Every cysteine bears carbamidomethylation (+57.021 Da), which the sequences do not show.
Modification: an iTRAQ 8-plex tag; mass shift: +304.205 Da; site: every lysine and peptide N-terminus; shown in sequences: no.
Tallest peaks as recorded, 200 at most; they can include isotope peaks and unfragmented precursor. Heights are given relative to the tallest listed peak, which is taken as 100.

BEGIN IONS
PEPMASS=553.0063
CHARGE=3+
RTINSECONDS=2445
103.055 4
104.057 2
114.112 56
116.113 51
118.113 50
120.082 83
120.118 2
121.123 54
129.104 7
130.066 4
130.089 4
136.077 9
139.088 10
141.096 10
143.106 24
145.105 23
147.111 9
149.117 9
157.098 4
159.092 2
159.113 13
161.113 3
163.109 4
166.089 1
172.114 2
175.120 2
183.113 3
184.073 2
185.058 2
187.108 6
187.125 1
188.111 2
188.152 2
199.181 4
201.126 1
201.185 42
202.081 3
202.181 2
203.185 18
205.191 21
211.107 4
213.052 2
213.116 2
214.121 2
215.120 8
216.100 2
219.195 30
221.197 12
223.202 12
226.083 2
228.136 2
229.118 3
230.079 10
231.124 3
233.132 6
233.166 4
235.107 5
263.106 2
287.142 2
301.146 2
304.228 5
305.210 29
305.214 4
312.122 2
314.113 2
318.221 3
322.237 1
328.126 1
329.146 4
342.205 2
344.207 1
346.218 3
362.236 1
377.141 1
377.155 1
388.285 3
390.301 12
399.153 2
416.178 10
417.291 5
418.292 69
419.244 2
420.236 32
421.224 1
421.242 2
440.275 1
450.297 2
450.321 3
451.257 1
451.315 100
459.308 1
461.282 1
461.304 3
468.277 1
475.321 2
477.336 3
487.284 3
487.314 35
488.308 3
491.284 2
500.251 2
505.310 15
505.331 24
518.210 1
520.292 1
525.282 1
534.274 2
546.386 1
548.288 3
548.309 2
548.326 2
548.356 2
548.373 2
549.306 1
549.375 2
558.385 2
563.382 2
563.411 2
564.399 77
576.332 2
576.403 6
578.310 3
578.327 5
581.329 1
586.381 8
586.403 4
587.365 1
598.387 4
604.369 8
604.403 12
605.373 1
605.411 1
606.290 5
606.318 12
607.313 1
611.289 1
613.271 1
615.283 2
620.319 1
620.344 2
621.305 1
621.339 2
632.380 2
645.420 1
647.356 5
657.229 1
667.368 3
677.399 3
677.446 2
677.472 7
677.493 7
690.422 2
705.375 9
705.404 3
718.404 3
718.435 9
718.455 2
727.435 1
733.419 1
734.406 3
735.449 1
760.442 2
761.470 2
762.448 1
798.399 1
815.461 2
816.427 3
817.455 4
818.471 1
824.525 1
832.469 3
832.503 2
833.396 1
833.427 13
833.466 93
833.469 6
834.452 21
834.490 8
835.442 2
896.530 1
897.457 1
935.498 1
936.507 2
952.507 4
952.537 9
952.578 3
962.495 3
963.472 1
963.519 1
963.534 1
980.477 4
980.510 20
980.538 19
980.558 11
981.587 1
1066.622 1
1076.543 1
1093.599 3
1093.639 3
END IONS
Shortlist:
  ISVNDFIIK	confident
Mods: only the fixed ones | Molecular formula: C63[13C]14H129N17[15N]2O20 | Calculated mass: 1656.0072 Da | Mass error: -6.1 ppm | Intensity explained: 48% | Bonds covered: 8 of 8 | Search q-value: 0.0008 | Protein's organism: Felis catus
Assigned peaks:
451.315	y1+ +K
564.399	y2+ +I
677.493	y3+ +I
418.292	b1+ +I
505.331	b2+ +S
604.403	b3+ +V
718.435	b4+ +N
833.466	b5+ +D
980.538	b6+ +F
1093.639	b7+ +I
461.282	y5-H2O++
487.314	b2-H2O+
586.381	b3-H2O+
815.461	b5-H2O+
816.427	b5-NH3+
963.519	b6-NH3+
390.301	a1+
477.336	a2+
576.403	a3+
952.537	a6+
159.113	internal SV-CO
187.108	internal SV
202.081	internal ND-CO
230.079	internal ND
329.146	internal VND
416.178	internal SVND
305.214	tag ion
114.112	reporter
116.113	reporter
118.113	reporter
120.118	reporter
121.123	reporter
605.411	b3+ M+1

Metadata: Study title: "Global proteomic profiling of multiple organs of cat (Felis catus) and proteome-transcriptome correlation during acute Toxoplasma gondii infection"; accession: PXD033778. In terms of species, the sample is from Felis catus. Sample conditions: time: 7 days post-infection. Protein digestion was performed with trypsin. Recorded on TripleTOF 5600.